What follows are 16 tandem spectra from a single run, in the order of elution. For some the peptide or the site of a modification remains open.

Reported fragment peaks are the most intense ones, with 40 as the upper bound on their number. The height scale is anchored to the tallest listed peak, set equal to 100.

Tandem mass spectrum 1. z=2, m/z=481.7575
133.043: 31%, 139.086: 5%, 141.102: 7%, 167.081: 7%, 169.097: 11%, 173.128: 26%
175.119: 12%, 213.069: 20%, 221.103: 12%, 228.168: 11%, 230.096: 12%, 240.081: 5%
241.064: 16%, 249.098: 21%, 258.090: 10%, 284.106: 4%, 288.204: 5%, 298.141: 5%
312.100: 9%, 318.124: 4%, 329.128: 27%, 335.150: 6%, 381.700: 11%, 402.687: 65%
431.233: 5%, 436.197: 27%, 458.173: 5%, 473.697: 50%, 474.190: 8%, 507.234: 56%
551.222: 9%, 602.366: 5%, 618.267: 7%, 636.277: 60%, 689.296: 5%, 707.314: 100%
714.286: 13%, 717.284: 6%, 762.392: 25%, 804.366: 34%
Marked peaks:
imm C(cam) 133.043
a2 173.128
y1 175.119
y2 288.204
y5^2 381.700
y6^2 431.233
y4 602.366
y5 762.392
Peptide: TVC(cam)K(cam)EIR (prob. 35%)

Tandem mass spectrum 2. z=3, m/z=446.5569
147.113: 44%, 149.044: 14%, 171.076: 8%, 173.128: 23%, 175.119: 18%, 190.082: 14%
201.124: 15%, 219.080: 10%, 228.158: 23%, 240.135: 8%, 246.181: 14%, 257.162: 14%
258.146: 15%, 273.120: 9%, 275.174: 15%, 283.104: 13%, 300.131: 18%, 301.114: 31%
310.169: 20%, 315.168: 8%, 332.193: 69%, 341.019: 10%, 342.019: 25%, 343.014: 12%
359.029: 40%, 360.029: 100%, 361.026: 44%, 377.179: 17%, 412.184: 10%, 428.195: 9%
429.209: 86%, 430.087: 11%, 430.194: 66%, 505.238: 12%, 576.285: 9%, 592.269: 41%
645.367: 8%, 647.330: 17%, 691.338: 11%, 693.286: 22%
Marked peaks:
y1 175.119
y2-NH3 273.120
y3 377.179
y4 505.238
y10-H2O^2 576.285
y5 592.269
b6 647.330
y6 691.338
Peptide: APNH(cam)AVVSQSDR (prob. 35%)

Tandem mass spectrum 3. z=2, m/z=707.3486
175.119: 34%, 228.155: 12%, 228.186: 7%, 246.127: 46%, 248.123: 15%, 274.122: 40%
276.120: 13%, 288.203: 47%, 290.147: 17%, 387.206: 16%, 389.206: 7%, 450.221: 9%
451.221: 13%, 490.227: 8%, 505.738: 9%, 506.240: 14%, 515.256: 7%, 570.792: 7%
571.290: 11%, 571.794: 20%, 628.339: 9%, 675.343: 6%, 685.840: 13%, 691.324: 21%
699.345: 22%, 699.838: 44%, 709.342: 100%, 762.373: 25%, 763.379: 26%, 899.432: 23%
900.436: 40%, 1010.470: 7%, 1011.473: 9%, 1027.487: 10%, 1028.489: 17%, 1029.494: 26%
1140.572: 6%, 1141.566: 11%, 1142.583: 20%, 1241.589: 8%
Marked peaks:
y1 175.119
a2 246.127
b2 274.122
y2 290.147
b3 387.206
y7^2 450.221
y4 490.227
y8-NH3^2 505.738
y9^2 570.792
y5 675.343
y6 762.373
y7 899.432
y8-NH3 1010.470
y8 1027.487
y9 1140.572
Peptide: C(cam)LLQHSK(cam)AEDR (prob. 75%)

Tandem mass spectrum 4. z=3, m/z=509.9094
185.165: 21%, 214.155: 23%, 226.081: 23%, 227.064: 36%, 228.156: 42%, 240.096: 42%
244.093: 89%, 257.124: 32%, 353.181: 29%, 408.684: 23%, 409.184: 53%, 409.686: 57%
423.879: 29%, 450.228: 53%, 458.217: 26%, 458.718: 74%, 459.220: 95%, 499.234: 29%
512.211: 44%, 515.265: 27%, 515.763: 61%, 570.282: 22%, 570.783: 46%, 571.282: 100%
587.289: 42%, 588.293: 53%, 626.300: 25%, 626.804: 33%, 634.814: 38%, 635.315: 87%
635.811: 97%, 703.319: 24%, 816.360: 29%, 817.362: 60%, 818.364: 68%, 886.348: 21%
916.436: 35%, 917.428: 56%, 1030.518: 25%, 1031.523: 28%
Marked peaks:
b2-H2O 226.081
b2-NH3 227.064
b2 244.093
y7^2 408.684
y4 450.228
y8^2 458.217
y5 587.289
y7 816.360
Peptide: DQQQIVNDHSSTR (prob. 90%)
Elemental formula: C60H98N22O25
Calculated monoisotopic mass: 1526.7073 Da
Mass error: -0.6 ppm
Termini: one end was not made by the enzyme

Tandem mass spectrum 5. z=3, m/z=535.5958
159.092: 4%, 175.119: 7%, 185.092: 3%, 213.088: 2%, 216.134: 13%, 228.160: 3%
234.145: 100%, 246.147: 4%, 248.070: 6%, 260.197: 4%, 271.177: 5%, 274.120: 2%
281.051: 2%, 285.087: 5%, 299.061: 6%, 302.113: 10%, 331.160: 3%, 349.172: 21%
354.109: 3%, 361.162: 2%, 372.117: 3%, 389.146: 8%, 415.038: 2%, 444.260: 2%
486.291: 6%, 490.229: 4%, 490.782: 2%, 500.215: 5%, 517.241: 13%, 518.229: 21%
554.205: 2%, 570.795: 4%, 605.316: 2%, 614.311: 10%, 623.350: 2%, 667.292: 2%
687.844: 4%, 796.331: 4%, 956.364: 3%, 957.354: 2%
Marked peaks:
b2-H2O 213.088
y2 260.197
y4 486.291
y8^2 490.782
y9^2 570.795
y10^2 614.311
y5 623.350
y11^2 687.844
Peptide: ETFSC(cam)TAK(cam)HPELK (prob. 40%)

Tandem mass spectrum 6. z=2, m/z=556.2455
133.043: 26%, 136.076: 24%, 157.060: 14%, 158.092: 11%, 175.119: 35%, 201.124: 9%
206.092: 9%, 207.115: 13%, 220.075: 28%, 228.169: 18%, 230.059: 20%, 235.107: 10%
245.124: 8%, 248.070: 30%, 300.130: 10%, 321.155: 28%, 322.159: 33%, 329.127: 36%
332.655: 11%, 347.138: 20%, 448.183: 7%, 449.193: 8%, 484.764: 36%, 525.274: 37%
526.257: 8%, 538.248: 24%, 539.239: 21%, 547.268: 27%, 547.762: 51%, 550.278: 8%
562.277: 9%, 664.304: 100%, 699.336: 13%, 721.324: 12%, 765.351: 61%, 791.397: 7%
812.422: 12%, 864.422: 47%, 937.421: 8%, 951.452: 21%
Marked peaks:
a1 133.043
imm Y 136.076
y1-NH3 158.092
y1 175.119
internal VT 201.124
a2 220.075
b2-H2O 230.059
b2 248.070
b3-H2O 329.127
y5^2 332.655
b3 347.138
b4 448.183
y5 664.304
y6 765.351
y7 864.422
y8 951.452
Peptide: C(cam)SVTPNYDR (prob. 99%)
Elemental formula: C45H70N14O17S
Calculated monoisotopic mass: 1110.4764 Da
Mass error: +0.0 ppm
Termini: one end was not made by the enzyme

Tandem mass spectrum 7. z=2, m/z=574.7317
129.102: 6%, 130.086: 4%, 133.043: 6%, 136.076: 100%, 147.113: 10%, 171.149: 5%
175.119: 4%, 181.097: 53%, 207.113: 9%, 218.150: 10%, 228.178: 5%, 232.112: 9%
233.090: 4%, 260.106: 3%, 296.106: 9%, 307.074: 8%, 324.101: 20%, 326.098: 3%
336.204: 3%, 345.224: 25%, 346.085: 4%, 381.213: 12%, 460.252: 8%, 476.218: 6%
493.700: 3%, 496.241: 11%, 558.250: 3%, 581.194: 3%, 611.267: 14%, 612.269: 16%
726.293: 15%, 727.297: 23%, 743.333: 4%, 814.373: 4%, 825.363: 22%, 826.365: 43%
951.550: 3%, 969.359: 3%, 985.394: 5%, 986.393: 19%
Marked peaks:
y1-H2O 129.102
y1-NH3 130.086
imm C(cam) 133.043
imm Y 136.076
y1 147.113
y2 218.150
internal C(cam)V-CO 232.112
internal C(cam)V 260.106
a2 296.106
b2 324.101
internal DDD 346.085
y3 381.213
y4 496.241
y5 611.267
y6 726.293
y7 825.363
y8 985.394
Peptide: YC(cam)VDDDYAK (prob. 90%)
Elemental formula: C49H69N11O19S
Calculated monoisotopic mass: 1147.4492 Da
Mass error: -0.3 ppm

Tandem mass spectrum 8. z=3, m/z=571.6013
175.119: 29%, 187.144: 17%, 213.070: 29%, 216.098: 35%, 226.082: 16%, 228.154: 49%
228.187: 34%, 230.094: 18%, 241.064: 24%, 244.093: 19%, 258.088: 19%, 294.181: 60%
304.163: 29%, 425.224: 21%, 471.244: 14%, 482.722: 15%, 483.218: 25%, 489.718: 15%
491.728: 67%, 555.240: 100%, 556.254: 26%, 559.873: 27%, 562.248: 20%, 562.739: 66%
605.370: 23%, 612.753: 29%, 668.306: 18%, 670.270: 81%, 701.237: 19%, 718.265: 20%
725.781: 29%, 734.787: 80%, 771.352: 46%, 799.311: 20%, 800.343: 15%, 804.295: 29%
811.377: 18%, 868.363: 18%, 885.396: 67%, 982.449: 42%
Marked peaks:
a2 187.144
y10^2 668.306
y12^2 800.343
y6 811.377
b7-NH3 885.396
Peptide: ITYHNIC(cam)TFC(cam)QQK (prob. 45%)

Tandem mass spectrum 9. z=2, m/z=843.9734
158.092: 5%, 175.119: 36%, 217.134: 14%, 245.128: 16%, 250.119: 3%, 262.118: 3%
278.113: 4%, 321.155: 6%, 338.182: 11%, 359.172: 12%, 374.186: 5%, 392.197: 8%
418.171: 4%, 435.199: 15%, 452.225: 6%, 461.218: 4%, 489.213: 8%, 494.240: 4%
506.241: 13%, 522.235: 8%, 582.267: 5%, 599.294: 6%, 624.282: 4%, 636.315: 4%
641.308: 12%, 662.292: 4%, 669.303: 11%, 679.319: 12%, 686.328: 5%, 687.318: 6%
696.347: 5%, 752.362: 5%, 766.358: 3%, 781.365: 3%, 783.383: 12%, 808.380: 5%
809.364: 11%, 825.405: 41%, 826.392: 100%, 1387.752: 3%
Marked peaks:
y1-NH3 158.092
y1 175.119
y12 1387.752
Peptide: VSIGDSDVIK(cam)SIQLR (prob. 25%)

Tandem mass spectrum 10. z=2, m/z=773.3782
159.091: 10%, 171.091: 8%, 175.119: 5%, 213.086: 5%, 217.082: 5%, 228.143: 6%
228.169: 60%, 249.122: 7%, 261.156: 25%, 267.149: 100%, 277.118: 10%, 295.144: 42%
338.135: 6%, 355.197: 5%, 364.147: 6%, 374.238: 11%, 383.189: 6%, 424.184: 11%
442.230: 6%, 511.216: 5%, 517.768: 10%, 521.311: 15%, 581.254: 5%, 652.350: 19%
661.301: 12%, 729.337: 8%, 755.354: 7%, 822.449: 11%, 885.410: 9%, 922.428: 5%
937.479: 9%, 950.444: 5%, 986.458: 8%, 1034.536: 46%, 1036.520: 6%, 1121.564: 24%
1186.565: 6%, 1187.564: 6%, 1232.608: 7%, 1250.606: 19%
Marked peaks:
internal PD 213.086
internal ES 217.082
internal FE-CO 249.122
y2 261.156
a2 267.149
internal FE 277.118
b2 295.144
internal FES 364.147
y3 374.238
internal PDGI 383.189
b3 424.184
b4 511.216
y9^2 517.768
y4 521.311
y5 652.350
internal PDGIMF 661.301
y7 822.449
y8 937.479
y9 1034.536
y10 1121.564
y11-H2O 1232.608
y11 1250.606
Peptide: FFESPDGIMFINK isolated at M+1 (prob. 99%)
Elemental formula: C73H105N15O20S
Calculated monoisotopic mass: 1543.7381 Da

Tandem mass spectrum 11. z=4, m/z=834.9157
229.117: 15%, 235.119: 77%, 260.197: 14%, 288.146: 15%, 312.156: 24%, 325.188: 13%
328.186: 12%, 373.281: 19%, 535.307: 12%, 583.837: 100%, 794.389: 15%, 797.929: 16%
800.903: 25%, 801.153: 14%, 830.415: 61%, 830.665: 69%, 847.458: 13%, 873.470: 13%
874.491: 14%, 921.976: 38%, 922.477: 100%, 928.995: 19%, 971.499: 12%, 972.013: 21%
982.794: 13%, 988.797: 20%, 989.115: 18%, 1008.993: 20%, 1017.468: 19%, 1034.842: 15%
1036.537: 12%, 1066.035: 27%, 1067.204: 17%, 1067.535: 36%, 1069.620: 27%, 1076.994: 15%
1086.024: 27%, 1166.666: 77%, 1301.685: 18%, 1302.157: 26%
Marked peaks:
internal ID 229.117
b2 235.119
y2 260.197
b3-H2O 288.146
y3 373.281
y9^2 535.307
y10^2 583.837
y14^2 797.929
parent-H2O^4 830.415
parent-NH3^4 830.665
y15^2 847.458
y16^2 928.995
b26^3 988.797
y17^2 1008.993
b18^2 1017.468
y27^3 1034.842
y18^2 1066.035
y28^3 1067.204
y28^3 13C 1067.535
y9 1069.620
b19-H2O^2 1076.994
y10 1166.666
Peptide: HPAEN(deam)GKPNFLNC(cam)YVSGFHPPEIEIDLLK (prob. 60%) / HPAENGKPN(deam)FLNC(cam)YVSGFHPPEIEIDLLK (prob. 25%)
Same sequence; the site is what is uncertain.

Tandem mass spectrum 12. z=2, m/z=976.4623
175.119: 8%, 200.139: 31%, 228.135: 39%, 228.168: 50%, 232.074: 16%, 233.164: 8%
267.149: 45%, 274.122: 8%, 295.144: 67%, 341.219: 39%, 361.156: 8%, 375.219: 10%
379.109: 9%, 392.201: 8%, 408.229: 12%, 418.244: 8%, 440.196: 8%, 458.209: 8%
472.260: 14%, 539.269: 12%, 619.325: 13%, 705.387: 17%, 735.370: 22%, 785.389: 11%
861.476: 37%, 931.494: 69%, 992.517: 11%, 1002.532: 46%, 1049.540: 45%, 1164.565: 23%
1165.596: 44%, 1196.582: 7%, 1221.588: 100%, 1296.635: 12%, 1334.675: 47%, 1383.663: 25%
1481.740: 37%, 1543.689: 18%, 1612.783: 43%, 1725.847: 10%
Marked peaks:
a2 267.149
b2 295.144
internal LC(cam)S 361.156
y3 375.219
internal C(cam)SM 379.109
b3 408.229
internal PVC(cam)T 458.209
y6 735.370
y8 931.494
y9 1002.532
y10 1165.596
y11 1296.635
y12 1383.663
y13 1543.689
Peptide: FFLC(cam)SMYAPVC(cam)TVLDK isolated at M+1 (prob. 99%)
Elemental formula: C89H135N19O24S3
Calculated monoisotopic mass: 1949.9089 Da

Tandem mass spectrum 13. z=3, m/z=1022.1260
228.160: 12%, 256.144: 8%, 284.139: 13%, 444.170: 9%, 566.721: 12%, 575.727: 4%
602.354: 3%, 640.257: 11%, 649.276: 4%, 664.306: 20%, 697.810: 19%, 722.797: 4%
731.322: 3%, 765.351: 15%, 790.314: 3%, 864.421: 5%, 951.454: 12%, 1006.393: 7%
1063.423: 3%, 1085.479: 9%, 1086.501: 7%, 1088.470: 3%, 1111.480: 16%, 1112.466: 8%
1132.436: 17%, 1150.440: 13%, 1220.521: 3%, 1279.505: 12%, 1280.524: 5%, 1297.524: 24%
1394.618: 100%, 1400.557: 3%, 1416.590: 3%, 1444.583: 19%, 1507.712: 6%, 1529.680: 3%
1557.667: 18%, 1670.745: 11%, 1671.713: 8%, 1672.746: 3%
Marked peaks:
internal PW-CO 256.144
internal PW 284.139
internal PWC(cam) 444.170
b10-H2O^2 566.721
b10^2 575.727
b11-H2O^2 640.257
y10^2 649.276
y5 664.306
y11^2 697.810
b12^2 722.797
internal PWC(cam)SVT 731.322
y6 765.351
b6 790.314
y7 864.421
y8 951.454
b8 1006.393
b9 1063.423
y9 1111.480
b10-H2O 1132.436
b10 1150.440
b11-H2O 1279.505
y10-NH3 1280.524
b11 1297.524
y11 1394.618
a12 1416.590
b12 1444.583
y12 1507.712
a13 1529.680
b13 1557.667
b14 1670.745
Peptide: (+26)-TYHTC(cam)TTDGSFFLIPWC(cam)SVTPNYDR (prob. 45%)

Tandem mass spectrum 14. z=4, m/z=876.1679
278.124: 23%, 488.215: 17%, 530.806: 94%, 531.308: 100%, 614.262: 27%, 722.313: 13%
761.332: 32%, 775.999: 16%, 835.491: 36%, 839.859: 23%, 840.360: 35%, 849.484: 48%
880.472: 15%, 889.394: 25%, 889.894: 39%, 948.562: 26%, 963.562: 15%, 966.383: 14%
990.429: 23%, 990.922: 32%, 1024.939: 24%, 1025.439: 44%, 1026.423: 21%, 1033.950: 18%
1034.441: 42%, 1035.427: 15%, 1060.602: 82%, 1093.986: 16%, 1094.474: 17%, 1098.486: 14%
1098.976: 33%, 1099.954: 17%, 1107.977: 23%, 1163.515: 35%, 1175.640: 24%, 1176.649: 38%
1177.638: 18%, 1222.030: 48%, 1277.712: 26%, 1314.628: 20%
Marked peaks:
b2 278.124
internal DPQF 488.215
y9^2 530.806
y9^2 13C 531.308
b6 722.313
y7 835.491
b14^2 839.859
b14^2 13C 840.360
b15^2 889.394
b15^2 13C 889.894
y8 963.562
b8 966.383
b17^2 990.429
b17^2 13C 990.922
b18-H2O^2 1024.939
b18-NH3^2 1025.439
b18^2 1033.950
y9 1060.602
b19-H2O^2 1098.486
b19-NH3^2 1098.976
y10 1175.640
Peptide: (+26)-HNLSEDEDTAQFHQVSDSFLDPQFDLSLLK (prob. 35%)

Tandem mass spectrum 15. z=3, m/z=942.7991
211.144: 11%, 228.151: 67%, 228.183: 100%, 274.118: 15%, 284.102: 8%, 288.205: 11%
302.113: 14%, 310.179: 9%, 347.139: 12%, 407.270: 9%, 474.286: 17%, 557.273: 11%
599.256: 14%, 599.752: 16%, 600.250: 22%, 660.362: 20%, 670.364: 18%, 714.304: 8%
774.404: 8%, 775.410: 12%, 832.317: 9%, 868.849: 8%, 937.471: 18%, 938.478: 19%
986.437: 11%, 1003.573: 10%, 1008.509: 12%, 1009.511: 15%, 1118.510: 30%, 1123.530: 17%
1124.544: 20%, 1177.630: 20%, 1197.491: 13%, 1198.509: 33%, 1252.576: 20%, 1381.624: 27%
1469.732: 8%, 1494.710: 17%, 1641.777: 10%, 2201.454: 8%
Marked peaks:
y2 288.205
b3 347.139
y3 474.286
b5 557.273
y4 660.362
b6 670.364
y5 774.404
y5 13C 775.410
y6 937.471
y6 13C 938.478
y7 1008.509
y7 13C 1009.511
y8 1123.530
y9 1252.576
y10 1381.624
y11 1494.710
y12 1641.777
Peptide: SMQPLLTVQNAFLEEDAYNWWLR isolated at M+2 (prob. 99%)
Elemental formula: C130H190N32O37S
Calculated monoisotopic mass: 2823.3690 Da

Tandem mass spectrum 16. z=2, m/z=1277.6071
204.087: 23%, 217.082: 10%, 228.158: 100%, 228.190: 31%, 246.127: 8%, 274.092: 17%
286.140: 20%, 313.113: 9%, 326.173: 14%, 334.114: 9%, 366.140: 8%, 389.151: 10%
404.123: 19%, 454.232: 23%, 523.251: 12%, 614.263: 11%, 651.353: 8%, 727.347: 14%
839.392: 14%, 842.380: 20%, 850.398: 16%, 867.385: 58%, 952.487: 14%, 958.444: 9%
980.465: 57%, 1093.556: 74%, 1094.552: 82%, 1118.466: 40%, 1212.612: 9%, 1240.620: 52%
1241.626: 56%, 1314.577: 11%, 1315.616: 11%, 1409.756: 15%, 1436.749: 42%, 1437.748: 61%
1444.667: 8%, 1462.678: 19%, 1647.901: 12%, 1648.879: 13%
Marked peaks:
b3 286.140
internal PID 326.173
internal C(cam)ID 389.151
internal DQC(cam) 404.123
internal PIDQ 454.232
internal PIDQC(cam) 614.263
internal PIDQC(cam)I 727.347
a8 839.392
b8 867.385
b9 980.465
b10 1093.556
b10 13C 1094.552
y9 1118.466
b11 1240.620
b11 13C 1241.626
y11 1314.577
b13 1436.749
b13 13C 1437.748
Peptide: (fo)-SLGLTDDHIIFPVPIDQC(cam)IDEE (prob. 35%)

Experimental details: Derived from Equus caballus. Digestion was done with trypsin. Measured on Q Exactive HF (HCD).